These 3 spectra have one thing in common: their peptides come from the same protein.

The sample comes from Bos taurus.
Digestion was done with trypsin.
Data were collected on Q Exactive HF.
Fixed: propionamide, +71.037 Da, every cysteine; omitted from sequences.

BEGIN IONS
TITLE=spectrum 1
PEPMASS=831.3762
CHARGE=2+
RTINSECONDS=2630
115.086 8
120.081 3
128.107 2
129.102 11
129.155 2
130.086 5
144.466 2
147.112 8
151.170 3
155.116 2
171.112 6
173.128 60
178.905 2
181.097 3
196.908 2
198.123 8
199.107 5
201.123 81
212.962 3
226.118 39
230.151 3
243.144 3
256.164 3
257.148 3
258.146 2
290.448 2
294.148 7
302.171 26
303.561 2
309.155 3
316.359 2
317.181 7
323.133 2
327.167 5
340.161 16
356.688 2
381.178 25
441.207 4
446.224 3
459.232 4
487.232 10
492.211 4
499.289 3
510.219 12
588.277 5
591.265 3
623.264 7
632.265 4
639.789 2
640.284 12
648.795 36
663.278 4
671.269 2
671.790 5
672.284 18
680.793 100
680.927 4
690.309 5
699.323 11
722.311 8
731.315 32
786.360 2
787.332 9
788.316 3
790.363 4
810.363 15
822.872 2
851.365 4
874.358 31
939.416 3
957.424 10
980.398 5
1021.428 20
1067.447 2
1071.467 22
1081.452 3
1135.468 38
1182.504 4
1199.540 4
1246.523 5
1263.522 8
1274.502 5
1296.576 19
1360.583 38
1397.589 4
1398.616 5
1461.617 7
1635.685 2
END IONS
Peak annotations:
m/z 120.081: F immonium
m/z 129.102: y1-18
m/z 130.086: y1-17
m/z 147.112: y1
m/z 171.112: TP-28 internal
m/z 173.128: a2
m/z 181.097: TP-18 internal
m/z 198.123: PQ-28 internal
m/z 199.107: TP internal
m/z 201.123: b2
m/z 226.118: PQ internal
m/z 230.151: y2-64
m/z 294.148: y2
m/z 302.171: b3
m/z 309.155: TPQ-18 internal
m/z 317.181: y3-64
m/z 327.167: TPQ internal
m/z 340.161: PQN internal
m/z 381.178: y3
m/z 441.207: TPQN internal
m/z 446.224: y4-64
m/z 492.211: y4-18
m/z 510.219: y4
m/z 623.264: y10-18^2
m/z 632.265: y10^2
m/z 648.795: y11-64^2
m/z 671.790: y11-18^2
m/z 672.284: y11-17^2
m/z 680.793: y11^2
m/z 699.323: y12-64^2
m/z 722.311: y12-18^2
m/z 731.315: y12^2
m/z 787.332: y6
m/z 810.363: y7-64
m/z 822.872: parent-17^2
m/z 874.358: y7
m/z 957.424: y8-64
m/z 1021.428: y8
m/z 1071.467: y9-64
m/z 1135.468: y9
m/z 1263.522: y10
m/z 1296.576: y11-64
m/z 1360.583: y11
m/z 1461.617: y12
Proposed peptide: TVTPQNFSNYESM(ox)K
Chance of being right: 99%
Also possible: nothing close

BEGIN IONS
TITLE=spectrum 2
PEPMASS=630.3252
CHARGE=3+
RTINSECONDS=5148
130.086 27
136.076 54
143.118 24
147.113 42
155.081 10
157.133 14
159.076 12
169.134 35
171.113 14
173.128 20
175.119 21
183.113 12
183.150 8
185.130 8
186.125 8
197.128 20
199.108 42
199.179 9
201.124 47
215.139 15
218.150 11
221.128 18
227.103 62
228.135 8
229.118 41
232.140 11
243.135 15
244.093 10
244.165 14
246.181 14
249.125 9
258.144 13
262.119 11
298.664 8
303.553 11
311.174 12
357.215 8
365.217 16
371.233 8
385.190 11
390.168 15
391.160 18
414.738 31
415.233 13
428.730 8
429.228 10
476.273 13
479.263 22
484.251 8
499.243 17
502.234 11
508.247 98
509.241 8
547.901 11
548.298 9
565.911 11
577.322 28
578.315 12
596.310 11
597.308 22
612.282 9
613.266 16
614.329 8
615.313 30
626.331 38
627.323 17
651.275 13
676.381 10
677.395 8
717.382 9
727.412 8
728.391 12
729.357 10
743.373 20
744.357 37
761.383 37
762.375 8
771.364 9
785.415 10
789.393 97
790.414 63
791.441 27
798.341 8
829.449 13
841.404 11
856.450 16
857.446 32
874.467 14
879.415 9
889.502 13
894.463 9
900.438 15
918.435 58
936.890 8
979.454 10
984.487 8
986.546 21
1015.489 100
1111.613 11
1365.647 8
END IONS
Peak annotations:
m/z 130.086: y1-17
m/z 136.076: Y immonium
m/z 147.113: y1
m/z 183.113: y3^2
m/z 199.108: PE-28 internal
m/z 201.124: y2-17
m/z 215.139: LE-28 internal
m/z 218.150: y2
m/z 227.103: PE internal
m/z 243.135: LE internal
m/z 244.093: b2
m/z 262.119: FN internal
m/z 365.217: y3
m/z 390.168: PEY internal
m/z 391.160: b3
m/z 428.730: b7-18^2
m/z 429.228: b7-17^2
m/z 479.263: y4
m/z 499.243: y8-18^2
m/z 502.234: b4-17
m/z 508.247: y8^2
m/z 614.329: b5-18
m/z 615.313: b5-17
m/z 626.331: y5
m/z 651.275: PEYFN internal
m/z 743.373: b6-18
m/z 744.357: b6-17
m/z 761.383: b6
m/z 789.393: y6
m/z 798.341: PEYFNF internal
m/z 856.450: b7-18
m/z 857.446: b7-17
m/z 874.467: b7
m/z 918.435: y7
m/z 1015.489: y8
Proposed peptide: QDFKLEIPEYFNFAK
Chance of being right: 90%
Also possible: nothing close

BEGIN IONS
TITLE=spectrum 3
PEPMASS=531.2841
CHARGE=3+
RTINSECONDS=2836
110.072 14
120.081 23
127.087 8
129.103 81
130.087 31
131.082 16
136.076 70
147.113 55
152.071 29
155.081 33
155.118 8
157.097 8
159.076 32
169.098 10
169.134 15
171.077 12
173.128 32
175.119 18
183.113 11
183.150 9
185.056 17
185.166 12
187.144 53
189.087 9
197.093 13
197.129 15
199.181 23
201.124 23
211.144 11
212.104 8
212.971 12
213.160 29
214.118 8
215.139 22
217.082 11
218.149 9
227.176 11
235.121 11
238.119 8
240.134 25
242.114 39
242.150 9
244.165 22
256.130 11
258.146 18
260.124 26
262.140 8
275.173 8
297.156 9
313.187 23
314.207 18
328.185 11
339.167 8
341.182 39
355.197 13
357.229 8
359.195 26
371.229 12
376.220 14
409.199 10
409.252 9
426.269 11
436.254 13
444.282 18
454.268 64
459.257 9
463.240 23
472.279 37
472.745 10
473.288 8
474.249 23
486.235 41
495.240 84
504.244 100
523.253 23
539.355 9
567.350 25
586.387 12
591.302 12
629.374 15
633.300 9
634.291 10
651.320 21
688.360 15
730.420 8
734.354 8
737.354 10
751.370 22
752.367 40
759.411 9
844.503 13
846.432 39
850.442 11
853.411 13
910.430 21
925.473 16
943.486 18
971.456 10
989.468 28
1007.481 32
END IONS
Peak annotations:
m/z 129.103: y1-18
m/z 130.087: y1-17
m/z 131.082: a2
m/z 147.113: y1
m/z 159.076: b2
m/z 238.119: PGT-18 internal
m/z 242.114: b3-18
m/z 256.130: PGT internal
m/z 258.146: y2-17
m/z 260.124: b3
m/z 275.173: y2
m/z 314.207: TVL internal
m/z 341.182: b4-18
m/z 359.195: b4
m/z 371.229: GTVL internal
m/z 376.220: y3
m/z 444.282: a5
m/z 454.268: b5-18
m/z 459.257: y4-64
m/z 472.279: b5
m/z 495.240: y9-18^2
m/z 504.244: y9^2
m/z 523.253: y4
m/z 567.350: b6-18
m/z 633.300: y5-18
m/z 634.291: y5-17
m/z 651.320: y5
m/z 688.360: y6-64
m/z 734.354: y6-18
m/z 752.367: y6
m/z 846.432: y8-64
m/z 853.411: y7
m/z 910.430: y8
m/z 943.486: y9-64
m/z 989.468: y9-18
m/z 1007.481: y9
Proposed peptide: TGTVLIPGTTQM(ox)TQK
Chance of being right: 99%
Also possible: nothing close

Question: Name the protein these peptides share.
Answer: medium-chain acyl-CoA ligase (ACSM3, F1MES1).

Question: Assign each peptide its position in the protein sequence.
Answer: TVTPQNFSNYESMK (34-47), QDFKLEIPEYFNFAK (48-62), TGTVLIPGTTQMTQK (143-157).

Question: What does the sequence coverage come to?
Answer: The sequence coverage is 44 of 586 residues, equal to 8%.